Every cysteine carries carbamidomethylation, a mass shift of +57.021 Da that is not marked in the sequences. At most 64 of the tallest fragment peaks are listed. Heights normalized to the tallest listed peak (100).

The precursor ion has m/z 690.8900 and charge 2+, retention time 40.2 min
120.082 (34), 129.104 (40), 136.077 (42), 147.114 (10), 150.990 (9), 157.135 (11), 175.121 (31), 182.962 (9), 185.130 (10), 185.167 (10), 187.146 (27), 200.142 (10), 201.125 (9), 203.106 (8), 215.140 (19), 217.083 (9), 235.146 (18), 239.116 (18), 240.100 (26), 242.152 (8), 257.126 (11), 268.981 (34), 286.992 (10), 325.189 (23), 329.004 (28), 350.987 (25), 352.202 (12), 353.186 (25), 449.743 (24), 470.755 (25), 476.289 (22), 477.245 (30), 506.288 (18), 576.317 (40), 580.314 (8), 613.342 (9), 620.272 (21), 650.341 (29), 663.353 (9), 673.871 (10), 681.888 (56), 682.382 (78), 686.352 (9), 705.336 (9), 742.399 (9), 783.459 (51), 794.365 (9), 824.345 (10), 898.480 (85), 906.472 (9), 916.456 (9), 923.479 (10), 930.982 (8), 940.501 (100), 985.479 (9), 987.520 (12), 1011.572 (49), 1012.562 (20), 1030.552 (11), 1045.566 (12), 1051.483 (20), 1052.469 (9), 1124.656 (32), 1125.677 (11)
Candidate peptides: {"QQILDGLHLTSR": "99%"}
Formula: C59H101N19O19
Intensity explained: 40%
Backbone bonds with an ion: 7 of 11
From protein: Inhibin beta E chain (INHBE, P58166)
Protein positions: 49-60
Protein's organism: Homo sapiens
Residues the ladder does not order: G6-L7, L9-S11
Ion assignments: 175.121 [y1] | 239.116 [b2-18] | 240.100 [b2-17] | 257.126 [b2] | 352.202 [b3-18] | 353.186 [b3-17] | 449.743 [y8^2] | 476.289 [y4] | 506.288 [y9^2] | 580.314 [b5-18] | 613.342 [y5] | 681.888 [prec-18^2] | 682.382 [prec-17^2] | 783.459 [y7] | 898.480 [y8] | 1011.572 [y9] | 1124.656 [y10]

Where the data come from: The analysed material came from Homo sapiens. The proteins underwent trypsin digestion. Fragmented by HCD.